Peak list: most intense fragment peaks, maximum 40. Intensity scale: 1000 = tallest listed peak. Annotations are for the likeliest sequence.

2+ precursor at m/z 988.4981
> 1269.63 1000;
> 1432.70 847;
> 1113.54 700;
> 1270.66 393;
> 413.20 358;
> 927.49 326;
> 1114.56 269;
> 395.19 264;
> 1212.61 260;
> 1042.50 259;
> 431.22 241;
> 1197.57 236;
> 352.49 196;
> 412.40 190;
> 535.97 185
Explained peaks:
413.20 → b4-H2O
431.22 → b4
927.49 → y8
1042.50 → y9
1113.54 → y10
1212.61 → y11
1269.63 → y12
1432.70 → y13
Sequence: ESLTLYGVADGNTMHLVR (90%)
PTMs: none
Molecular formula: C85H138N24O28S
Monoisotopic mass: 1974.9833 Da
Precursor error: -0.8 ppm
Explained intensity: 70%
Backbone bonds with an ion: 7 of 17
Measured neutral mass: 1974.982 Da
Residues whose order the peaks leave open: E1-T4, G11-R18

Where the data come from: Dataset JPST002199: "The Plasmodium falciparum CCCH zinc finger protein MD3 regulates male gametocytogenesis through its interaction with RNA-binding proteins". Recorded for this sample: organism: Plasmodium falciparum. Digestion: trypsin. Dissociation method: HCD.